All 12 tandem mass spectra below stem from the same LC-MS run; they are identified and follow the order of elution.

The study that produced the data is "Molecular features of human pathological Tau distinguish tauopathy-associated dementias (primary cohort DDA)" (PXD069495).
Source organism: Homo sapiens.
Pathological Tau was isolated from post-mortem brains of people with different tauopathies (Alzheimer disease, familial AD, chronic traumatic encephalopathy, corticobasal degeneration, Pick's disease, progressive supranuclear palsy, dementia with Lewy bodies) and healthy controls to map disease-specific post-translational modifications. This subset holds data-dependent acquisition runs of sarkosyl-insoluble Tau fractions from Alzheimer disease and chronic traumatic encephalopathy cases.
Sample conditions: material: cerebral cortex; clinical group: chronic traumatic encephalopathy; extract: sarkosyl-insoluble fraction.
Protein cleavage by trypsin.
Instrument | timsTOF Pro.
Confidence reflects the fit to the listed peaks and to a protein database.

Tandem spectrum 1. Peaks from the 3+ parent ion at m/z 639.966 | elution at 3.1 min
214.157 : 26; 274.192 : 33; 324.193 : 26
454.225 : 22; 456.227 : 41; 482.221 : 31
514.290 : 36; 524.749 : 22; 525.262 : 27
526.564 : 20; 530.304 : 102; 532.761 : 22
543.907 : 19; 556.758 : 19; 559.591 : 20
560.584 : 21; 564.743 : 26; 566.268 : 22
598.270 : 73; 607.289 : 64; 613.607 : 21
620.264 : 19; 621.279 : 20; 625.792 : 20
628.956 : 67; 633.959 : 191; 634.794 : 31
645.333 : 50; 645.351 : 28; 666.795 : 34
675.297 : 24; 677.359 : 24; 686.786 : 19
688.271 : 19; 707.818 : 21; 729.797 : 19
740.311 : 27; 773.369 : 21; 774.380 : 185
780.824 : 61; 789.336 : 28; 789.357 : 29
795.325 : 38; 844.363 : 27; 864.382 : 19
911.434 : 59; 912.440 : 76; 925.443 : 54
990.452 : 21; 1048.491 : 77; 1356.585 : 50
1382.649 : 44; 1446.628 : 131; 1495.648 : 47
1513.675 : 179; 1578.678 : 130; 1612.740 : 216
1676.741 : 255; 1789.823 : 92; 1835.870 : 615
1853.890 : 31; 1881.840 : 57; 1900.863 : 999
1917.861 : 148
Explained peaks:
  274.192 y2+ +VR
  530.304 y4+ +QQ
  645.333 y5+ +D
  774.380 y6+ +E
  911.434 y7+ +H
  456.227 y7++
  1048.491 y8+ +H
  524.749 y8++
  598.270 y9++ +M(ox)
  666.795 y10++ +H
  1446.628 y11+ +N
  789.336 y12++ +M
  526.564 y12+++
  1676.741 y13+ +V
  1789.823 y14+ +L
  566.268 y9-CH4SO++
  634.794 y10-CH4SO++
  1513.675 y12-CH4SO+
  780.824 y12-NH3++
  1612.740 y13-CH4SO+
  324.193 b3-NH3+
  214.157 a2+
  633.959 prec-H2O+++
  482.221 VMNH internal
Rank 1: QLVMNHM(ox)HHEDQQVR
Match probability: 99%
Formula: C78H124N28O25S2
Calculated monoisotopic mass: 1916.8734 Da
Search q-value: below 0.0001
Precursor neutral mass: 1916.876 Da

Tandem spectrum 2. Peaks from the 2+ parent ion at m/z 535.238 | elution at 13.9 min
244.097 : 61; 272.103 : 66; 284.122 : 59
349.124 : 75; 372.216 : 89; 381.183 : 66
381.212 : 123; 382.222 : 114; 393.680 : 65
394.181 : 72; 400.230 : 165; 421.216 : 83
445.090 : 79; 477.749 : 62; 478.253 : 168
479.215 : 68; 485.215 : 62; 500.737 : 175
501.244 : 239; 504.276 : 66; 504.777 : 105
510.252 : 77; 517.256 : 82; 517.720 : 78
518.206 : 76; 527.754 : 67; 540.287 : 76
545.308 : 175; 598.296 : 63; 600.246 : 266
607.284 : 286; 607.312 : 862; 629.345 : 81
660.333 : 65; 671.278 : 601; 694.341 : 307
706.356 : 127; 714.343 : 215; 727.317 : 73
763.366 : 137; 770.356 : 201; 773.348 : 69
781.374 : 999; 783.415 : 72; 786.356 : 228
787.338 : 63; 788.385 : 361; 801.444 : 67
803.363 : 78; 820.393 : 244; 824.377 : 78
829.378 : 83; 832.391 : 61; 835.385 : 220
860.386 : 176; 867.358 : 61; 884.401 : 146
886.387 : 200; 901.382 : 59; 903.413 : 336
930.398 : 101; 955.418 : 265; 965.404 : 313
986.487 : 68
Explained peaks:
  381.212 y3+ +FSK
  510.252 y4+ +E
  607.312 y5+ +P
  694.341 y6+ +S
  781.374 y7+ +S
  955.418 y8+ +C(pam)
  763.366 y7-H2O+
Rank 1: NC(pam)SSPEFSK
Match probability: 99%
Formula: C44H68N12O17S
Calculated monoisotopic mass: 1068.4546 Da
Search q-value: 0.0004
Precursor neutral mass: 1068.461 Da

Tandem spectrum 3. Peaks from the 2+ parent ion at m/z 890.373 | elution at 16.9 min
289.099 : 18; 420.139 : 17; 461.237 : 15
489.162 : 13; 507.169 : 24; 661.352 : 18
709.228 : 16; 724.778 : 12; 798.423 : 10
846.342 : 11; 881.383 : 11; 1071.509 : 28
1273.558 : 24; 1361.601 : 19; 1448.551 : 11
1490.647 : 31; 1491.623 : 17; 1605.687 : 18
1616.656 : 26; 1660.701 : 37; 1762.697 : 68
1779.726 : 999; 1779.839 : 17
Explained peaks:
  461.237 y4+
  661.352 y6+ +SL
  798.423 y7+ +H
  1071.509 y10+ +GSE
  1273.558 y12+ +SD
  1491.623 y14+ +MS
  1605.687 y15+ +N
  289.099 b2+ +C(pam)N
  420.139 b3+ +M
  507.169 b4+ +S
  709.228 b6+ +SD
  1448.551 b13+
  724.778 b13++
  489.162 b4-H2O+
  1779.726 prec+
Rank 1: C(pam)NMSSDGSEHSLEGQK
Match probability: 99%
Formula: C68H110N22O30S2
Calculated monoisotopic mass: 1778.7200 Da
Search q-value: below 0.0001
Precursor neutral mass: 1778.731 Da

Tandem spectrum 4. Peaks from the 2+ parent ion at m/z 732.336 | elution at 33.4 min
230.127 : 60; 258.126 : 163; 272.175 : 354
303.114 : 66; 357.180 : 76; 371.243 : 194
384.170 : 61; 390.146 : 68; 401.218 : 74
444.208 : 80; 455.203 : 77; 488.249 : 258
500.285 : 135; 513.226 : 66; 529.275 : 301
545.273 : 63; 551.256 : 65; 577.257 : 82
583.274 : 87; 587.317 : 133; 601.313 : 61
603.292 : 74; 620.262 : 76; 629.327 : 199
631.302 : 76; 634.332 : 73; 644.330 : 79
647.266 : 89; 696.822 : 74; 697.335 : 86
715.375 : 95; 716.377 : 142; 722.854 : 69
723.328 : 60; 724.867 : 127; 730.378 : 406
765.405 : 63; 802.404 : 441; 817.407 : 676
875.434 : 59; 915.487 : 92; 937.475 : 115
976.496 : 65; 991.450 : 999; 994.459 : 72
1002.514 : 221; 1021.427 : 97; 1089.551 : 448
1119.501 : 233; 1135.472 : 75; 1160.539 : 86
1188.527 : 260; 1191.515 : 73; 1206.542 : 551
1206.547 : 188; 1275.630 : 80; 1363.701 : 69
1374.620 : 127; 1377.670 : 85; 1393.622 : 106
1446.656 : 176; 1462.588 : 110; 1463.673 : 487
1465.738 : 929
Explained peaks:
  272.175 y2+ +PR
  371.243 y3+ +V
  500.285 y4+ +E
  629.327 y5+ +E
  730.378 y6+ +T
  817.407 y7+ +S
  991.450 y8+ +C(pam)
  1119.501 y9+ +Q
  1206.542 y10+ +S
  696.822 y11++ +W
  258.126 b2+ +AW
  647.266 b5+ +SQC(pam)
  357.180 y6-NH3++
  551.256 y9-H2O++
  1188.527 y10-H2O+
  1374.620 y11-H2O+
  455.203 b4-H2O+
  230.127 a2+
  723.328 prec-H2O++
  1463.673 prec+
  303.114 QC(pam) internal
  390.146 SQC(pam) internal
Rank 1: AWSQC(pam)STEEVPR
Match probability: 99%
Formula: C61H94N18O22S
Calculated monoisotopic mass: 1462.6511 Da
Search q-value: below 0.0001
Precursor neutral mass: 1462.657 Da

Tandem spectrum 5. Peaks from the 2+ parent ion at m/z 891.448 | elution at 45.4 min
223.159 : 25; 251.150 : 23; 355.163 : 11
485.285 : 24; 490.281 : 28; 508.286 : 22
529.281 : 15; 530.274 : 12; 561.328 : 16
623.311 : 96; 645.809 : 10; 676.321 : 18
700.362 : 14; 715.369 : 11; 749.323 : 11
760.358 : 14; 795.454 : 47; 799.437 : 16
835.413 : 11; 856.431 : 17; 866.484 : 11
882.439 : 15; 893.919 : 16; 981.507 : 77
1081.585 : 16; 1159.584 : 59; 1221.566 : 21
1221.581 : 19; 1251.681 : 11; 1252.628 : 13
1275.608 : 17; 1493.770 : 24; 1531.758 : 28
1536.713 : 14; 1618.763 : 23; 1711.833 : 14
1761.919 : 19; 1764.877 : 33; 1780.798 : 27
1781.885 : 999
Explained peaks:
  561.328 y5+
  1159.584 y10+
  1531.758 y14+
  251.150 b2+ +HI
  508.286 b5+ +GSI
  623.311 b6+ +D
  1221.566 b11+
  1536.713 b14+ +SEV
  490.281 b5-H2O+
  645.809 b12-H2O++
  760.358 b14-NH3++
  1618.763 b15-NH3+
  223.159 a2+
  882.439 prec-H2O++
  1781.885 prec+
Rank 1: HIGSIDPNC(pam)NVSEVVK
Match probability: 90%
Formula: C75H124N22O26S
Calculated monoisotopic mass: 1780.8778 Da
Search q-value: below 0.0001
Precursor neutral mass: 1780.881 Da

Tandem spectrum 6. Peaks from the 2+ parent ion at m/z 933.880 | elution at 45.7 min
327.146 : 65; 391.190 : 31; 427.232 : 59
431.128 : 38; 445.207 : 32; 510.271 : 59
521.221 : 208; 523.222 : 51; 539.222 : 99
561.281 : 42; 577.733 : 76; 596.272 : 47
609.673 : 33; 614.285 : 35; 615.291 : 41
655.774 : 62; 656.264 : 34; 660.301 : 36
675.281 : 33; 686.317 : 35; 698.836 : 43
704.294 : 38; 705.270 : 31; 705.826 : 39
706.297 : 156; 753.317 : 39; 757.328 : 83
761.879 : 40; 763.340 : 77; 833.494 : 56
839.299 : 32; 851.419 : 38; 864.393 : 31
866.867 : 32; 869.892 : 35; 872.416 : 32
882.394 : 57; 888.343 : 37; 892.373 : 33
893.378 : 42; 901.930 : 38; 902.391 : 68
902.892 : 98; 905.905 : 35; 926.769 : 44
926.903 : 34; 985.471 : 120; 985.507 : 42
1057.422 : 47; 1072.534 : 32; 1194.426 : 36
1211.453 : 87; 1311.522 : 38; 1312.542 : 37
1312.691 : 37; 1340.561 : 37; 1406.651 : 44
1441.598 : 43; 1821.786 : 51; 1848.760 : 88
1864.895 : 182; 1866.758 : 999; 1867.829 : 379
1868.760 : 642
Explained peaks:
  706.297 y5+
  763.340 y6+ +G
  892.373 y7+ +E
  1211.453 y10+ +GDM(ox)
  655.774 y11++ +V
  1194.426 y10-NH3+
  539.222 b5-H2O+
  327.146 a3+
  1866.758 prec+
Rank 1: (pyro)-QGWTTVGDM(ox)EGC(pam)GHYR
Match probability: 90%
Formula: C78H111N23O27S2
Calculated monoisotopic mass: 1865.7461 Da
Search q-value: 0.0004
Precursor neutral mass: 1865.745 Da

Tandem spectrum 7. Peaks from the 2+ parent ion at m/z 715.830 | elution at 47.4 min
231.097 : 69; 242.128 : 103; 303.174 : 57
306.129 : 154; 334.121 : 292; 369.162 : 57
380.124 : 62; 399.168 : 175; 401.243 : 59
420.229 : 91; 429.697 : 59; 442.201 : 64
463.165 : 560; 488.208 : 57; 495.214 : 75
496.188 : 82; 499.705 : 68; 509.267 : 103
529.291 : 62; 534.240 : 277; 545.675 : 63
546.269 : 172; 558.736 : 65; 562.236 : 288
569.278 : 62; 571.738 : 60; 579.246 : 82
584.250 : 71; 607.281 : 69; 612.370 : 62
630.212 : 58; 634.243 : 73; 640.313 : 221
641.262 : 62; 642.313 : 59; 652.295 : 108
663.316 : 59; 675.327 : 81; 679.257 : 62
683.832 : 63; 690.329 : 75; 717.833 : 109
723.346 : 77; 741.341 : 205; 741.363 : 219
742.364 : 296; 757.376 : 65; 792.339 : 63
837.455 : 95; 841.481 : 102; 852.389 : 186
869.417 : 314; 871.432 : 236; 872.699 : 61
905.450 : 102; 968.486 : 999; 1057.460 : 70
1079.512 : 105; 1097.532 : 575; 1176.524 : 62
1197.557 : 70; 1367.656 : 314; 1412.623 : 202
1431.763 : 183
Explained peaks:
  420.229 y3+ +C(pam)VK
  640.313 y5+ +GY
  741.363 y6+ +T
  869.417 y7+ +Q
  968.486 y8+ +V
  1097.532 y9+ +E
  642.313 y10++ +W
  334.121 b2+ +M(ox)W
  463.165 b3+ +E
  562.236 b4+ +V
  723.346 y6-H2O+
  852.389 y7-NH3+
  1079.512 y9-H2O+
  399.168 b3-CH4SO+
  306.129 a2+
  534.240 a4+
  683.832 prec-CH4SO++
  496.188 TGYC(pam) internal
Rank 1: M(ox)WEVQTGYC(pam)VK
Match probability: 99%
Formula: C63H95N15O19S2
Calculated monoisotopic mass: 1429.6370 Da
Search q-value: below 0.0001
Precursor neutral mass: 1429.645 Da

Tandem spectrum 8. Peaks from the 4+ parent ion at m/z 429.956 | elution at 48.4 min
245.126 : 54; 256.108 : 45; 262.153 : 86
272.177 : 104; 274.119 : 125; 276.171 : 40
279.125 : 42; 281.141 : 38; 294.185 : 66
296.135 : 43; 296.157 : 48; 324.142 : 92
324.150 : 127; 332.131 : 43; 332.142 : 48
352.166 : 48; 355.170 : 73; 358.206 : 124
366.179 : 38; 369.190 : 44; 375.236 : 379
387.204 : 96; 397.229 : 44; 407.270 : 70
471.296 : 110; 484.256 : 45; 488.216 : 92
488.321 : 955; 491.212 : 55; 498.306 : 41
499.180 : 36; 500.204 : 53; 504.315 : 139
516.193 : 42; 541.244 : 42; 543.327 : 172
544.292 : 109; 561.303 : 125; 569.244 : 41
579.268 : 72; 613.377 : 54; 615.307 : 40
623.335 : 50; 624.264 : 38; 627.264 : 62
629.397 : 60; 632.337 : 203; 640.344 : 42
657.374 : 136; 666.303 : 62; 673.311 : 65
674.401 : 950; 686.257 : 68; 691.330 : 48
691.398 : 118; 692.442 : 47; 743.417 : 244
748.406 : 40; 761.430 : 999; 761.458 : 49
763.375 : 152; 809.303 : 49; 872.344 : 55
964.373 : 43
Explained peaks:
  294.185 y2+ +FK
  407.270 y3+ +I
  504.315 y4+ +P
  516.193 b4+
  276.171 y2-H2O+
  484.256 y8-H2O++
  324.142 b3-H2O+
  872.344 b8-H2O+
Rank 1: GFHC(pam)ESSAHWPIFK
Match probability: 90%
Formula: C80H109N21O20S
Calculated monoisotopic mass: 1715.7878 Da
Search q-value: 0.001
Precursor neutral mass: 1715.795 Da

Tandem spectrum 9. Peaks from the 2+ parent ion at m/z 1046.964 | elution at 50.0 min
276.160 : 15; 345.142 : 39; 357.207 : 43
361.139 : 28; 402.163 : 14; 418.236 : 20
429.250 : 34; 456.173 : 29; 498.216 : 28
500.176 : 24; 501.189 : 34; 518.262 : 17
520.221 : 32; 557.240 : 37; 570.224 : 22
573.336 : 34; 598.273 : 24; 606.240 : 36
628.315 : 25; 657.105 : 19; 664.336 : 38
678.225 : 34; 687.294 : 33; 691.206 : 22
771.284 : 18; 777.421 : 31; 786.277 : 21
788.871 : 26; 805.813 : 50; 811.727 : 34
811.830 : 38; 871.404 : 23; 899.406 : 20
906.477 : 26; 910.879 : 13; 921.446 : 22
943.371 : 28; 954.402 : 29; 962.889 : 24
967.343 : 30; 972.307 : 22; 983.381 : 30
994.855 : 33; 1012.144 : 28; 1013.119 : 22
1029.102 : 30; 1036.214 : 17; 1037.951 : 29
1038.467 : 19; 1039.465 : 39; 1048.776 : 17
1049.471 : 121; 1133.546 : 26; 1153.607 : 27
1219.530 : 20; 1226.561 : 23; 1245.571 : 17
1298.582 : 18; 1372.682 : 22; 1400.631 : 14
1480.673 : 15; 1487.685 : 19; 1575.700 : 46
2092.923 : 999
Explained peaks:
  276.160 y2+ +EK
  664.336 y5+ +TC(pam)L
  777.421 y6+ +I
  906.477 y7+ +E
  1487.685 y12+
  361.139 b4+
  606.240 b7+ +ASS
  501.189 b6-H2O+
  943.371 b10-H2O+
  1037.951 prec-H2O++
  1038.467 prec-NH3++
  2092.923 prec+
Rank 1: GESSASSPEEPEEITC(pam)LEK
Match probability: 90%
Formula: C85H137N21O38S
Calculated monoisotopic mass: 2091.9154 Da
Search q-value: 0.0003
Precursor neutral mass: 2091.913 Da

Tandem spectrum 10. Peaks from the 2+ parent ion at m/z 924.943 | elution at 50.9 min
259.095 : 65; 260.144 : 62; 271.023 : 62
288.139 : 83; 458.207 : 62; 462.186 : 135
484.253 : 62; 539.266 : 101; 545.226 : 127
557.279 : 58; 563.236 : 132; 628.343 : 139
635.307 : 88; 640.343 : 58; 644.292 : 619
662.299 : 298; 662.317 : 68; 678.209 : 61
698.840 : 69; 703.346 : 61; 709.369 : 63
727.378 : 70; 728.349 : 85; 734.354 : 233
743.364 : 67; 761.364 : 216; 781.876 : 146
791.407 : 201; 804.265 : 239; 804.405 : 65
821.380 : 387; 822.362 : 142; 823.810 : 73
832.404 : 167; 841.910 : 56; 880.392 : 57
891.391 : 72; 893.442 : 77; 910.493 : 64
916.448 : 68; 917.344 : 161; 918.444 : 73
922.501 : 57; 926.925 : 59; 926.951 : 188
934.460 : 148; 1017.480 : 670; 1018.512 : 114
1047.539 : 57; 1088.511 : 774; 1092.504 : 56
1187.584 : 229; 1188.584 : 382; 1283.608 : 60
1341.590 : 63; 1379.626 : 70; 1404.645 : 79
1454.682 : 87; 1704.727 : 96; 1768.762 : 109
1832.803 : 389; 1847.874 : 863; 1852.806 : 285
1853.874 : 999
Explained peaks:
  1017.480 y8+
  1088.511 y9+ +A
  1187.584 y10+ +V
  288.139 b2+ +C(pam)I
  462.186 b3+ +C(pam)
  563.236 b4+ +T
  662.299 b5+ +V
  761.364 b6+ +V
  832.404 b7+ +A
  635.307 y11-NH3++
  545.226 b4-H2O+
  644.292 b5-H2O+
  743.364 b6-H2O+
  260.144 a2+
Rank 1: C(pam)IC(pam)TVVAPEQNLC(pam)SR
Match probability: 90%
Formula: C75H129N23O25S3
Calculated monoisotopic mass: 1847.8692 Da
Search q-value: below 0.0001
Precursor neutral mass: 1847.871 Da

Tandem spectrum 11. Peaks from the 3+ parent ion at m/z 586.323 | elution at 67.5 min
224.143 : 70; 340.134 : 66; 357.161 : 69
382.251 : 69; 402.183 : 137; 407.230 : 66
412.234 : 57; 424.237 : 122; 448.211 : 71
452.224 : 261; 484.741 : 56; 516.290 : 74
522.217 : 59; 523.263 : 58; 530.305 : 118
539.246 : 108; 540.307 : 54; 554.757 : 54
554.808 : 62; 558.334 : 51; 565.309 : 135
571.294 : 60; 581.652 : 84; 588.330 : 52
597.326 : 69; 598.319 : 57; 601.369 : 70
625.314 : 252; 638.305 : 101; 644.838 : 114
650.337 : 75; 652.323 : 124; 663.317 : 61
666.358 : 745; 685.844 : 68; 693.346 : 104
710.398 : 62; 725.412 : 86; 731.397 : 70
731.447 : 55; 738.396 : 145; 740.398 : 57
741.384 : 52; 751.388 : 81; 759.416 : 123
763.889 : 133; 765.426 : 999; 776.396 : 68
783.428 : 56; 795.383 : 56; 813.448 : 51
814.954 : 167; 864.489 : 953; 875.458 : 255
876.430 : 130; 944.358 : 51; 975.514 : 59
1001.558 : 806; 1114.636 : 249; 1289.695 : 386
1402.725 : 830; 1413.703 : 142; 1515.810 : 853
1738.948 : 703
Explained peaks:
  452.224 y3+ +YNR
  565.309 y4+ +L
  666.358 y5+ +T
  765.426 y6+ +V
  864.489 y7+ +V
  1001.558 y8+ +H
  1114.636 y9+ +L
  644.838 y10++ +C(pam)
  1402.725 y11+ +N
  1515.810 y12+ +L
  814.954 y13++ +L
  424.237 y7-NH3++
  693.346 y11-NH3++
  224.143 b2-H2O+
  625.314 b5-H2O+
  738.396 b6-H2O+
  875.458 b7-H2O+
  876.430 b7-NH3+
  975.514 b8-NH3+
  402.183 LNC(pam) internal
Rank 1: QLLNC(pam)LHVVTLYNR
Match probability: 99%
Formula: C78H129N23O21S
Calculated monoisotopic mass: 1755.9454 Da
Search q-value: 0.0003
Precursor neutral mass: 1755.947 Da

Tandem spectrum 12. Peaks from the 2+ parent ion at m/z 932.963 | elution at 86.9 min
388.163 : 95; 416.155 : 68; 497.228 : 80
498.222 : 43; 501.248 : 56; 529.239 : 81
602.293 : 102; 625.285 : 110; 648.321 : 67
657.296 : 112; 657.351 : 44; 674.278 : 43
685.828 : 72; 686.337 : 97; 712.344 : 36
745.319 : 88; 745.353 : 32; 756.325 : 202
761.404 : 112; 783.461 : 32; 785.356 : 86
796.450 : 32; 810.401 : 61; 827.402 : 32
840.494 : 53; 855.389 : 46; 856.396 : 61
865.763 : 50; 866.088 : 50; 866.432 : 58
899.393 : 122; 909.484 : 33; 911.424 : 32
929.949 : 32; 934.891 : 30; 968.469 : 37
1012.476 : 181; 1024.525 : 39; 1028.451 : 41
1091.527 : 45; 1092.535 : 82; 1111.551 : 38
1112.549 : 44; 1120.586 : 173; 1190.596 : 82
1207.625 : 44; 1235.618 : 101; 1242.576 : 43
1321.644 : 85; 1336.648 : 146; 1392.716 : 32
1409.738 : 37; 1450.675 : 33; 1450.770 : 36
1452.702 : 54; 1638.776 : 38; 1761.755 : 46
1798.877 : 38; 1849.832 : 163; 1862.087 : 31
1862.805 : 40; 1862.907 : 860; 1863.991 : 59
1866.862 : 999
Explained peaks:
  648.321 y6+
  761.404 y7+ +L
  1120.586 y10+ +PYV
  1235.618 y11+ +D
  1336.648 y12+ +T
  416.155 b4+
  529.239 b5+ +L
  745.319 b7+ +TD
  388.163 a4+
  501.248 a5+
Rank 1: GDGWLTDPYVLTEVDGK
Match probability: 90%
Formula: C84H125N19O29
Calculated monoisotopic mass: 1863.8891 Da
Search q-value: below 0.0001
Precursor neutral mass: 1863.911 Da